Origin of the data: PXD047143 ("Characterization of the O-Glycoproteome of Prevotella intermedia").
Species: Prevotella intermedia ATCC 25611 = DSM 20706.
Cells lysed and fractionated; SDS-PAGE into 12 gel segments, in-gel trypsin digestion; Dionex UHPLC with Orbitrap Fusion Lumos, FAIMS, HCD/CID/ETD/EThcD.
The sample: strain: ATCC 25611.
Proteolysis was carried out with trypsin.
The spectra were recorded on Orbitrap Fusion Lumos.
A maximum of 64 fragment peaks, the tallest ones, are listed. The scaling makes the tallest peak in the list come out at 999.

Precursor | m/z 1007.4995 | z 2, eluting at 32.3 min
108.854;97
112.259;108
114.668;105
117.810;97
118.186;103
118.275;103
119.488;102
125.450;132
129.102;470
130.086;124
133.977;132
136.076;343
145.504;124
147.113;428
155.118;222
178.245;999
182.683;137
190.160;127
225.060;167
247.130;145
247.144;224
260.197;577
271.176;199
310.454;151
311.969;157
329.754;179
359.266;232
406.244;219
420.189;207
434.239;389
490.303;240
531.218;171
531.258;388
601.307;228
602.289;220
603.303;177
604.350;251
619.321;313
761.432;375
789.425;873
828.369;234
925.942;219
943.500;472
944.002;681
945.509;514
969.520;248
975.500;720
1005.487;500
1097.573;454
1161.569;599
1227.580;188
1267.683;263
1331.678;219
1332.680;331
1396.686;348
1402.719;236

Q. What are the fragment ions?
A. 147.11 y1 | 260.20 y2 | 359.27 y3 | 490.30 y4 | 604.35 y5 | 271.18 b3 | 434.24 b4 | 619.32 b6 | 789.43 b8 | 945.51 b10 | 828.37 b16^2+ | 129.10 y1-H2O | 130.09 y1-NH3 | 1005.49 y9-CH4SO | 1161.57 y11-CH4SO | 1331.68 y13-CH4SO | 1402.72 y14-CH4SO | 531.26 b5-NH3 | 601.31 b6-H2O | 602.29 b6-NH3 | 925.94 b18-NH3^2+ | 406.24 a4 | 761.43 a8 | 975.50 precursor-CH4SO^2+ | 420.19 internal-AAYN | 136.08 imm(Y) | 1332.68 y13-CH4SO isotope

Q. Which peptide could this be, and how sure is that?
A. KAAYNAGIGVGM[+15.9949]NM[+15.9949]NMVIK (98%)